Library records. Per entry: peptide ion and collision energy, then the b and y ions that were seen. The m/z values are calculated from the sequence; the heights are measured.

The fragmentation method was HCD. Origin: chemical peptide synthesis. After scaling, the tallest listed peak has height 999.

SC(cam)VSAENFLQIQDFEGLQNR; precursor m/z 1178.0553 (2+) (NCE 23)
175.119 143 y1
248.070 71 b2
289.162 285 y2
347.138 71 b3
417.220 571 y3
530.305 71 y4
587.326 714 y5
634.250 214 b6
716.369 357 y6
748.293 143 b7
863.437 285 y7
895.361 285 b8
978.464 571 y8
1004.990 143 y17^2
1008.445 285 b9
1054.524 71 y18^2
1106.522 999 y9
1136.504 357 b10
1219.607 642 y10
1249.588 428 b11
1347.665 571 y11
1377.647 143 b12
1460.749 285 y12
1607.818 71 y13

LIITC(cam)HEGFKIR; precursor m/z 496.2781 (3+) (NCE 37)
175.119 420 y1
227.175 350 b2
288.203 140 y2
416.298 140 y3
443.748 749 y7^2
523.764 490 y8^2
563.366 90 y4
574.287 629 y9^2
620.388 949 y5
630.830 420 y10^2
687.372 160 y11^2
749.430 999 y6
886.489 719 y7
1046.520 320 y8
1147.568 190 y9

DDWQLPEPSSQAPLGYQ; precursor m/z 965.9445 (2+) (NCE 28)
147.076 470 y1
231.061 40 b2
310.140 140 y2
367.161 110 y3
417.140 310 b3
480.245 30 y4
545.199 529 b4
577.298 999 y5
648.335 250 y6
658.283 609 b5
755.336 30 b6
776.394 20 y7
863.426 30 y8
884.378 60 b7
1047.510 460 y10
1273.606 519 y12
1354.591 50 b12
1386.690 80 y13

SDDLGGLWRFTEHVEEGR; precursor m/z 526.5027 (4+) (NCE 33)
175.119 50 y1
203.066 509 b2
232.140 200 y2
295.151 20 y5^2
318.093 470 b3
361.183 140 y3
363.680 250 y6^2
428.201 10 y7^2
478.725 20 y8^2
482.569 30 y11^3
490.226 480 y4
520.264 60 y12^3
539.271 80 y13^3
558.278 759 y14^3
589.294 490 y5
595.973 320 y15^3
630.310 60 y10^2
634.315 280 y16^3
672.657 70 y17^3
723.350 220 y11^2
726.353 150 y6
779.892 60 y12^2
808.402 190 y13^2
836.913 999 y14^2
855.396 40 y7
893.455 50 y15^2
956.443 30 y8
1103.512 20 y9

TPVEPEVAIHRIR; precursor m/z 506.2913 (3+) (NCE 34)
175.119 80 y1
199.108 100 b2
288.203 20 y2
298.176 60 b3
383.246 20 y6^2
427.219 40 b4
432.780 110 y7^2
497.301 40 y8^2
545.828 999 y9^2
581.363 30 y4
610.349 519 y10^2
659.883 500 y11^2
708.410 110 y12^2
765.484 10 y6
1090.648 10 y9

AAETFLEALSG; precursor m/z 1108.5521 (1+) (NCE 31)
272.124 604 b3
373.172 801 b4
520.240 988 b5
633.324 922 b6
762.367 999 b7
833.404 714 b8

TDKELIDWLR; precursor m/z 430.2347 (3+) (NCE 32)
175.119 290 y1
217.082 50 b2
237.645 10 y3^2
288.203 270 y2
294.155 10 b5^2
295.158 10 y4^2
345.177 90 b3
474.219 200 b4
474.282 619 y3
536.811 20 y8^2
587.304 370 b5
589.309 999 y4
700.388 10 b6
702.393 90 y5
815.477 60 y6
944.520 50 y7

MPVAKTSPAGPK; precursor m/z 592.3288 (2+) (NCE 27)
229.101 90 b2
244.166 60 y2
301.187 40 y3
328.169 330 b3
393.229 10 y8^2
399.206 170 b4
428.748 40 y9^2
469.277 50 y5
478.282 240 y10^2
526.809 999 y11^2
527.301 549 b5
556.309 90 y6
628.349 40 b6
657.357 370 y7
715.381 20 b7
785.452 300 y8
856.489 470 y9
940.492 50 b10
955.557 240 y10
1052.610 130 y11

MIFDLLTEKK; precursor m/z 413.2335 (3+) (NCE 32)
147.113 200 y1
245.132 360 b2
253.153 70 y4^2
275.208 699 y2
309.695 30 y5^2
366.237 90 y6^2
392.200 40 b3
404.250 190 y3
423.750 60 y7^2
497.284 210 y8^2
505.298 999 y4
507.227 220 b4
553.826 20 y9^2
618.382 509 y5
620.311 10 b5
731.466 480 y6
846.493 639 y7
993.562 220 y8

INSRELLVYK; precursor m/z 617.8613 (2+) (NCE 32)
147.113 569 y1
228.134 30 b2
310.176 839 y2
357.201 30 b6^2
409.245 110 y3
413.743 50 b7^2
463.277 10 b8^2
471.267 30 b4
504.298 20 y8^2
522.329 30 y4
561.319 60 y9^2
600.310 80 b5
635.413 10 y5
713.394 180 b6
764.455 10 y6
826.478 599 b7
925.547 999 b8
1007.588 30 y8
1088.610 310 b9
1121.631 30 y9

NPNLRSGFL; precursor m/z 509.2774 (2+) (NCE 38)
132.102 719 y1
212.103 260 b2
279.170 180 y2
326.146 40 b3
423.224 20 y4
452.256 140 y8^2
579.325 460 y5
595.331 30 b5
692.409 759 y6
739.385 70 b7
806.452 999 y7
886.453 80 b8
903.505 150 y8

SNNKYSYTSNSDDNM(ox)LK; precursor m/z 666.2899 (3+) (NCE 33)
147.113 220 y1
202.082 739 b2
260.197 170 y2
316.125 110 b3
347.661 20 b6^2
407.232 150 y3
419.684 40 y7^2
429.193 20 b7^2
444.220 190 b4
476.706 20 y8^2
479.717 130 b8^2
521.275 370 y4
607.283 280 b5
623.770 20 b11^2
636.302 559 y5
694.315 639 b6
751.329 699 y6
838.361 999 y7
841.372 70 y14^2
857.379 450 b7
898.394 20 y15^2
952.404 529 y8
958.427 330 b8
1039.436 470 y9
1045.458 70 b9
1140.484 110 y10

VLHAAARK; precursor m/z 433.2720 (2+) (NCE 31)
147.113 40 y1
213.160 40 b2
327.196 999 y6^2
350.219 170 b3
360.219 10 b7^2
374.251 40 y3
383.738 170 y7^2
421.256 20 b4
445.288 200 y4
516.325 529 y5
653.384 290 y6
766.468 20 y7